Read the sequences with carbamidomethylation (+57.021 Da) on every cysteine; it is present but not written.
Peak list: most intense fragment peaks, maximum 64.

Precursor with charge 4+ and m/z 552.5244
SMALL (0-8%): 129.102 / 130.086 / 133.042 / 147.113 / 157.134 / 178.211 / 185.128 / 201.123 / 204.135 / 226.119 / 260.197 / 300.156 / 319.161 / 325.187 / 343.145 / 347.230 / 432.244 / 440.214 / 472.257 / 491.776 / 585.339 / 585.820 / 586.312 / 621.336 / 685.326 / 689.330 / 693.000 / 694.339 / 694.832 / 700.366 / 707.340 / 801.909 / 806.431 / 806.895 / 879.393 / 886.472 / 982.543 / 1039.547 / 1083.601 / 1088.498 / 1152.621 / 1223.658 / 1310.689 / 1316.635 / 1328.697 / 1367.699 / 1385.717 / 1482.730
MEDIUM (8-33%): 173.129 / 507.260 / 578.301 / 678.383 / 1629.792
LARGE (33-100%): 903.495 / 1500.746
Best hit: LADLLRYHTSASGDEACSLK (99%)
Monoisotopic mass: 2206.0688 Da
Error: -0.2 ppm
Bonds covered: 14 of 19
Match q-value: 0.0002
Observed mass: 2206.068 Da
Order taken from the database: L1-A2, L4-H8
Peak assignments: 129.102 (y1-H2O); 130.086 (y1-NH3); 133.042 (immonium C(cam)); 147.113 (y1); 157.134 (a2); 173.129 (int SL-CO); 185.128 (b2); 201.123 (int SL); 260.197 (y2); 300.156 (b3); 347.230 (y3); 491.776 (b8(2+)); 507.260 (y4); 578.301 (y5); 585.820 (b10(2+)); 621.336 (b11(2+)); 689.330 (y6-H2O); 707.340 (y6); 879.393 (y8); 982.543 (b8); 1083.601 (b9); 1152.621 (b10-H2O); 1223.658 (b11-H2O); 1310.689 (b12-H2O); 1328.697 (b12); 1367.699 (b13-H2O); 1385.717 (b13); 1482.730 (b14-H2O); 1500.746 (b14); 1629.792 (b15)

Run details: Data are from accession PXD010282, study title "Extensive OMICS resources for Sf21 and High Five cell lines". Organisms in this study: Spodoptera frugiperda and Trichoplusia ni. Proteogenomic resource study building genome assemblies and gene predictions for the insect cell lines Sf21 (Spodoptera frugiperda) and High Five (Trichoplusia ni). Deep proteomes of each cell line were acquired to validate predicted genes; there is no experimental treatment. Experimental condition: strain: High Five; material: cells; extract: tryptic peptides, high pH reversed-phase prefractionated; method: MaxQuant Andromeda peak list, HCD FTMS. Proteolysis: trypsin. Multiply charged fragments may be listed at their singly charged m/z, since the data were charge-deconvoluted.